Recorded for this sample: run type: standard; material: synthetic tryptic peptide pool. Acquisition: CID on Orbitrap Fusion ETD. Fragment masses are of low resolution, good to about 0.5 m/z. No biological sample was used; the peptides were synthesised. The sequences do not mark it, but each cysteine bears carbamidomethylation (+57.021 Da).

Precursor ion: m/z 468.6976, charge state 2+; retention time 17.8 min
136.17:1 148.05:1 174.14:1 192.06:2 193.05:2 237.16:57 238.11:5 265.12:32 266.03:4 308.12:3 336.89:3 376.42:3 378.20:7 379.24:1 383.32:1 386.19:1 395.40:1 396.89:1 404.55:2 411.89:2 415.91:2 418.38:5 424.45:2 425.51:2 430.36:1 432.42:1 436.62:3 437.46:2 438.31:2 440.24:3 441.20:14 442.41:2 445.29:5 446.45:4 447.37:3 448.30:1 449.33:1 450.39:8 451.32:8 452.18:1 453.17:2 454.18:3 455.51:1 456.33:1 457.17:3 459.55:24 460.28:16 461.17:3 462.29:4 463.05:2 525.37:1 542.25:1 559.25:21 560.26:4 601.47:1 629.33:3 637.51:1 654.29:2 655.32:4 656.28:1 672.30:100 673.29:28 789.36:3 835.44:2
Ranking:
  TYLNHCE, 0.99
Modifications: only the fixed ones | Chemical formula: C39H57N11O14S | Calculated monoisotopic mass: 935.3807 Da | Precursor mass error: -0.1 ppm | Matched intensity: 68% | Backbone bonds with an ion: 6 of 6 | Order not shown by the fragments: none
Matched peaks:
  237.16 a2+
  265.12 b2+
  308.12 y2+
  378.20 b3+
  379.24 b3+ iso1
  418.38 y6++
  445.29 y3+
  459.55 precursor-H2O++
  559.25 y4+
  560.26 y4+ iso1
  629.33 b5+
  655.32 y5-NH3+
  656.28 y5-NH3+ iso1
  672.30 y5+
  673.29 y5+ iso1
  789.36 b6+